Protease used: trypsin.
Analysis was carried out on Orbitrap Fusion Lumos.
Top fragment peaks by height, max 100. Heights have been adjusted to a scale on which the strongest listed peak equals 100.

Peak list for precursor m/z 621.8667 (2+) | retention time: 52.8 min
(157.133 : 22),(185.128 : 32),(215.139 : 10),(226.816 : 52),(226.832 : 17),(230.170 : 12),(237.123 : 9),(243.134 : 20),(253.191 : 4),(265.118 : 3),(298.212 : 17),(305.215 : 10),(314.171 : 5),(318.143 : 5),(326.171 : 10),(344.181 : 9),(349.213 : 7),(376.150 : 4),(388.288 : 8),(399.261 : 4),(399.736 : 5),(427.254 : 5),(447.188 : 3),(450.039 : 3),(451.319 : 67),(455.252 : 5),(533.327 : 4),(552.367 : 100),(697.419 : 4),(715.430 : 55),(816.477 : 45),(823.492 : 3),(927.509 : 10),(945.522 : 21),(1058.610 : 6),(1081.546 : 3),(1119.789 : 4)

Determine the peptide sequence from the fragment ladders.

The precursor appears at m/z 621.8667 with charge 2+; its neutral mass is 1241.719 Da.

From the C-terminus, the y series, with water plus one proton (19.018) as its origin:
y1 451.319: +432.301 = K(+304.21)
y2 552.367: +101.048 = T
y3 715.430: +163.063 = Y
y4 816.477: +101.047 = T
y5 945.522: +129.045 = E
y6 1058.610: +113.088 = L/I
Taking the last y ion from MH+ leaves 184.12 = a mass that would fit A + L/I

b ions in order from the N-terminus, measured from a proton (1.007):
b2 185.128: +184.121 = a mass that would fit A + L/I
b3 298.212: +113.084 = L/I
b4 427.254: +129.042 = E

Result: [184.121]LETYTK[TMTpro], incomplete where a mass is shown. Any L could be I.

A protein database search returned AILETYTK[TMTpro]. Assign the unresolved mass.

AI accounts for the 184.121 gap (calc. 184.121).
Peptide mass: 1241.719 Da (calculated).

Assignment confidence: confident, 99%
Matched peaks: 451.319 is y(1) | 552.367 is y(2) | 715.430 is y(3) | 816.477 is y(4) | 945.522 is y(5) | 1058.610 is y(6) | 185.128 is b(2) | 298.212 is b(3) | 427.254 is b(4) | 697.419 is y(3)-H2O | 399.736 is y(4)-H2O(2+) | 927.509 is y(5)-H2O | 157.133 is a(2) | 399.261 is a(4) | 215.139 is int LE-CO | 237.123 is int TY-CO | 243.134 is int LE | 265.118 is int TY | 326.171 is int LET-H2O | 344.181 is int LET | 305.215 is whole tag